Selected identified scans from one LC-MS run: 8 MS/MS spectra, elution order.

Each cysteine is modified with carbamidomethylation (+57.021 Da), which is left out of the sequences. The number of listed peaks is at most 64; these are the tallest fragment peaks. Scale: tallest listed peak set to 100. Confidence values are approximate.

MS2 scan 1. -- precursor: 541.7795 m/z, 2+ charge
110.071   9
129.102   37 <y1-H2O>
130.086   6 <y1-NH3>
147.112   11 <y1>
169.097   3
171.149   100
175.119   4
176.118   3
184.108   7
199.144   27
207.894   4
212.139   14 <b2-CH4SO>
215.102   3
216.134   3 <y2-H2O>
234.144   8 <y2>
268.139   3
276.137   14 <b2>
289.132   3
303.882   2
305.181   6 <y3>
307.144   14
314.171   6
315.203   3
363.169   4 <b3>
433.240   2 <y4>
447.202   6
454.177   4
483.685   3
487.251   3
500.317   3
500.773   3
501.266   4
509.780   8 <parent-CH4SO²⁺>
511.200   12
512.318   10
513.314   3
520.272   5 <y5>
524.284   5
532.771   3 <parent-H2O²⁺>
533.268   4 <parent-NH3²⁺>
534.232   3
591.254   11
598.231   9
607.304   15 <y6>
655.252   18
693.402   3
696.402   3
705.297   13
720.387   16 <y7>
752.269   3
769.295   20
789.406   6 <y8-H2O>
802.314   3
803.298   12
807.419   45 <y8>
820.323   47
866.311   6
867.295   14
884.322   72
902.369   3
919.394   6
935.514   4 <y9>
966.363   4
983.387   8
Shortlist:
* M[+15.9949]KSLSSQASK: firm, 99%
Calculated monoisotopic mass: 1081.5438 Da
Intensity explained: 29%
Bond coverage: 9 of 9

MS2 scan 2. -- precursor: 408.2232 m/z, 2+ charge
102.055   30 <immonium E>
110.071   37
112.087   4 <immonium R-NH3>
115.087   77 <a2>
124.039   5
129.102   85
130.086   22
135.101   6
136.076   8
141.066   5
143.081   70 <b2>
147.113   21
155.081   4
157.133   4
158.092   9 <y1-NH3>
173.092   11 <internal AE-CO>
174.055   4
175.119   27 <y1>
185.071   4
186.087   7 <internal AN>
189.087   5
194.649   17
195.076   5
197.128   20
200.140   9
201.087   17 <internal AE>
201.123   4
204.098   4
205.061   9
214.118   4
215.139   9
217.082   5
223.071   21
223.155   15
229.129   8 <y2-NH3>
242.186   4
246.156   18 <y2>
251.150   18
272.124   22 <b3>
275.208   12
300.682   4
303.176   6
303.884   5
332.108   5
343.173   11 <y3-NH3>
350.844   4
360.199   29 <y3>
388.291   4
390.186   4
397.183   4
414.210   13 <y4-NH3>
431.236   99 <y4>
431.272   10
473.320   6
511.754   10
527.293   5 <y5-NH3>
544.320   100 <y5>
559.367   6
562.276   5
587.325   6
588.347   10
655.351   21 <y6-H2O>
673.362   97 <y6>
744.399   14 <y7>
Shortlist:
* AAELANAR: firm, 99%
Calculated monoisotopic mass: 814.4297 Da
Intensity explained: 60%
Bond coverage: 7 of 7

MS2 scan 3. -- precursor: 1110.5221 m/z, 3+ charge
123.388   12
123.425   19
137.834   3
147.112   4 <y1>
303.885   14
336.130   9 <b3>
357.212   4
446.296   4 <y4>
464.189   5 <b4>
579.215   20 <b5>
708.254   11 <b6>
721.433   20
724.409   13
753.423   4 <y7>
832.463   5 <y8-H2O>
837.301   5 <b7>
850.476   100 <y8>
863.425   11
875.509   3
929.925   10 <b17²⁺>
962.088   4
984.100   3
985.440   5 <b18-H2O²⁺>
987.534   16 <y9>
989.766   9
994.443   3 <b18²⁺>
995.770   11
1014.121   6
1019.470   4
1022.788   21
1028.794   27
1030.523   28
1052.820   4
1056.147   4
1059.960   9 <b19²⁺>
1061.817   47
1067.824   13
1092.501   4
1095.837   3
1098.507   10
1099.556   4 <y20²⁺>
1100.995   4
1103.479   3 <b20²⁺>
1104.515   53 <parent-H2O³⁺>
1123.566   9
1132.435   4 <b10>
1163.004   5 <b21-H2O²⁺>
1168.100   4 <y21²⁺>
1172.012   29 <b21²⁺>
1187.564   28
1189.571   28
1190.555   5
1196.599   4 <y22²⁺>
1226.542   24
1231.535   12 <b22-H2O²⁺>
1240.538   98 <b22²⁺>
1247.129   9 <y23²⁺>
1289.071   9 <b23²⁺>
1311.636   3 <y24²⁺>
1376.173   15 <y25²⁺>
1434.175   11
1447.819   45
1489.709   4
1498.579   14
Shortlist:
* [-17.0265]-QSHQDEETGHGQRGSIKEMSHHPP[+15.9949]GHTVVK: good, 85%
* [-17.0265]-QSHQDEETGHGQRGSIKEMSHHPPGH[+15.9949]TVVK: speculative, 15%
The doubt is over which residue is modified.
Calculated monoisotopic mass: 3328.5392 Da
Intensity explained: 50%
Bond coverage: 17 of 29

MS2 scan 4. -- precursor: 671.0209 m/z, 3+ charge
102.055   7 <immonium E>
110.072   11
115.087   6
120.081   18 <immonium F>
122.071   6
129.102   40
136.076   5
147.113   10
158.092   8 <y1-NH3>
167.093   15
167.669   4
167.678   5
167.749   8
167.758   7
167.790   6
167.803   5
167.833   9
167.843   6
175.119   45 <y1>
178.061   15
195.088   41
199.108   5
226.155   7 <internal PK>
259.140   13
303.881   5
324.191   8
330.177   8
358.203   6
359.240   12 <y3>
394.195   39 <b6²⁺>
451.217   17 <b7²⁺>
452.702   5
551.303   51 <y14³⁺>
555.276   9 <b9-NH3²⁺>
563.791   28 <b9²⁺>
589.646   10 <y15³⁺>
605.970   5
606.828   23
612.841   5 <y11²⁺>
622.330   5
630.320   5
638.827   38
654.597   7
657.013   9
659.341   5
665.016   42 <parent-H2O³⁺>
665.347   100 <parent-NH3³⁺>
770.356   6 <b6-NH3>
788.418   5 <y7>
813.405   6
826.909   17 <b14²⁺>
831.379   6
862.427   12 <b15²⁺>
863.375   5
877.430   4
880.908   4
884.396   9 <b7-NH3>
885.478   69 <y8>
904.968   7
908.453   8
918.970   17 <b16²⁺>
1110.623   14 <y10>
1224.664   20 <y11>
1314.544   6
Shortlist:
* FPDRRDNPKPNVSEALR: good, 90%
Calculated monoisotopic mass: 2010.0395 Da
Intensity explained: 59%
Bond coverage: 9 of 16

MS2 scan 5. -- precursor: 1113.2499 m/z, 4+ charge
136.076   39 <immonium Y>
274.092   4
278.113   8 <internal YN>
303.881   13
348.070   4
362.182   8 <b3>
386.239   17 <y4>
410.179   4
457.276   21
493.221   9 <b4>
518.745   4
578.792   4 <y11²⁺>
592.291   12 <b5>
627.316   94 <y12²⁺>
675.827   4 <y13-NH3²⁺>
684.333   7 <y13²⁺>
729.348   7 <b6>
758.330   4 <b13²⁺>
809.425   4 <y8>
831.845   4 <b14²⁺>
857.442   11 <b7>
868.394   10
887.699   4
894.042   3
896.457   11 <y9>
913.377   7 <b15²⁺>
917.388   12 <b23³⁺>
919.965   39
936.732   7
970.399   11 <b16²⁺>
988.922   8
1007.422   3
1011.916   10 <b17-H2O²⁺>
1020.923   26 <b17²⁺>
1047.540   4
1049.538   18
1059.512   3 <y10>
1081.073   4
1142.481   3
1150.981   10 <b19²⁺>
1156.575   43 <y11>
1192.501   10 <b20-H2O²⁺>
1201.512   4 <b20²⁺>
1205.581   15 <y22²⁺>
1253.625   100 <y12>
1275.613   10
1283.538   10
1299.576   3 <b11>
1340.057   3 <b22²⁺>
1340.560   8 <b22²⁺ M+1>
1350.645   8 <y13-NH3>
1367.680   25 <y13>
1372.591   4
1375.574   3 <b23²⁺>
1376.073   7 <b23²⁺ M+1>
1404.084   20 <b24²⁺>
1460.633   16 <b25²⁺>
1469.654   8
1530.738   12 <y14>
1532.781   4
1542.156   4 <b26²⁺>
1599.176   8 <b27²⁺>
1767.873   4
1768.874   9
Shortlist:
* [-17.0265]-QIHMVHKPDDDTDM[+15.9949]YNTPYTYNAGLYNPPYSAQSHPAAK: firm, 99%
Calculated monoisotopic mass: 4448.9743 Da
Intensity explained: 75%
Bond coverage: 24 of 38

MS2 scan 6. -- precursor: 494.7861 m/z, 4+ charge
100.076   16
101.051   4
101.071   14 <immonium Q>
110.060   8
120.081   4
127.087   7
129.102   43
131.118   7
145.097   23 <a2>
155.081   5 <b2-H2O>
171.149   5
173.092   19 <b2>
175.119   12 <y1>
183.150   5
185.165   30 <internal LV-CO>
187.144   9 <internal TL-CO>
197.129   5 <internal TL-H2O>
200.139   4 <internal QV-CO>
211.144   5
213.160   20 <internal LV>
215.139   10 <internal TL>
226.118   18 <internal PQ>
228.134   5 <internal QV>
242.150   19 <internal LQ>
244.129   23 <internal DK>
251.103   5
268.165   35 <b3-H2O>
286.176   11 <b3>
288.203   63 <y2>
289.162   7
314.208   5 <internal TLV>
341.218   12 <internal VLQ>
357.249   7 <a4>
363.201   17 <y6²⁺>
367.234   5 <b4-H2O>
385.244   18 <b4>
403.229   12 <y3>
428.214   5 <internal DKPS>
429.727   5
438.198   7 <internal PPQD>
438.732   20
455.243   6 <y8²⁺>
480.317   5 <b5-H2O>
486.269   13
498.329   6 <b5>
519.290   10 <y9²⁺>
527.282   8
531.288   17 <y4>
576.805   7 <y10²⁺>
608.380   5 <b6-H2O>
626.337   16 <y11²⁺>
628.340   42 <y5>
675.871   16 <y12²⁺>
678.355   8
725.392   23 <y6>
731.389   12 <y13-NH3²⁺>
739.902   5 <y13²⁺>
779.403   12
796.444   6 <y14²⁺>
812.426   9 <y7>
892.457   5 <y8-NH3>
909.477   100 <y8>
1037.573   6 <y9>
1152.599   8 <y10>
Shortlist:
* ATLVLQVVDKPSPPQDLR: firm, 99%
Calculated monoisotopic mass: 1975.1102 Da
Intensity explained: 80%
Bond coverage: 16 of 17

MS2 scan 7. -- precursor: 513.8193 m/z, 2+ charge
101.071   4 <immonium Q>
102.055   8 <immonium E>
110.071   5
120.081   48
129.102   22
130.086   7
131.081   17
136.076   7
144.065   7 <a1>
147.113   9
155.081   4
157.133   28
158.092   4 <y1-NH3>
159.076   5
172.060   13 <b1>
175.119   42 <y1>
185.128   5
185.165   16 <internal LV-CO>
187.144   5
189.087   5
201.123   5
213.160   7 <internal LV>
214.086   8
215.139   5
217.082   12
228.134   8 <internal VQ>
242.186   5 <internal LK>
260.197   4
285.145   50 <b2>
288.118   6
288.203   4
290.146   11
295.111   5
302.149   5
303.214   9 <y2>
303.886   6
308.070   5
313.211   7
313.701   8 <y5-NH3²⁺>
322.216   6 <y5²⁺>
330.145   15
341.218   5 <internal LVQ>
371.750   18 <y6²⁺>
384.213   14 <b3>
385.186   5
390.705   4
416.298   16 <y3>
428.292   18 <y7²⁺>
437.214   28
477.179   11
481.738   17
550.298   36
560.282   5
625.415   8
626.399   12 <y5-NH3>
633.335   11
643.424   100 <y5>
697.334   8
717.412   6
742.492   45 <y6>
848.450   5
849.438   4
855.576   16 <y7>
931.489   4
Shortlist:
* [+42.0106]-ELVQVLKR: firm, 99%
Calculated monoisotopic mass: 1025.6233 Da
Intensity explained: 51%
Bond coverage: 6 of 7

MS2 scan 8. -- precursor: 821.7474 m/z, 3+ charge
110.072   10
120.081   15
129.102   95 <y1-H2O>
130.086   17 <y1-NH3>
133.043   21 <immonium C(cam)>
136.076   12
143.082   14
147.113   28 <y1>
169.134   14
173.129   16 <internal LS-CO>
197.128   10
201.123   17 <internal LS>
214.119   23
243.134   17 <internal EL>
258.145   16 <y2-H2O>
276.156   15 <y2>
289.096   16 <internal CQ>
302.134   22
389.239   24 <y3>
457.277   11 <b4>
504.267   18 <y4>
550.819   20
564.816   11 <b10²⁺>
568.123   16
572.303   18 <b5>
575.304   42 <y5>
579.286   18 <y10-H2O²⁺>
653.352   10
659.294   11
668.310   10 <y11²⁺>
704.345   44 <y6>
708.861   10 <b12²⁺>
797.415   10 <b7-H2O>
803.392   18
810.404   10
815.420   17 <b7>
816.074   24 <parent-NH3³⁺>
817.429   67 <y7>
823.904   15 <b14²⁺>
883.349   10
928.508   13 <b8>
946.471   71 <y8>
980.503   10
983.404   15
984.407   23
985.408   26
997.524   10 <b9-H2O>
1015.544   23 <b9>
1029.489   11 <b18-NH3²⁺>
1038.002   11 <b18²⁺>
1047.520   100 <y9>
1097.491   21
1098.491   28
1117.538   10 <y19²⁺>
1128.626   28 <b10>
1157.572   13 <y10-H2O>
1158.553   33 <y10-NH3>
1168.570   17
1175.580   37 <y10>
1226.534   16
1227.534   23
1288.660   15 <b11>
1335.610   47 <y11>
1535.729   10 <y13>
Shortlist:
* KTNLDKDLSLCQTELEADLEK: firm, 99%
Calculated monoisotopic mass: 2462.2210 Da
Intensity explained: 72%
Bond coverage: 17 of 20

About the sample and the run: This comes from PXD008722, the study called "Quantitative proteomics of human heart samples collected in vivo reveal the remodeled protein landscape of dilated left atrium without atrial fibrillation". Derived from Homo sapiens. Experimental condition: material: right atrium biopsy; clinical group: mitral valve regurgitation; fraction: 10. Protease for the digest: trypsin. Fragmentation by HCD; spectra measured on Q Exactive.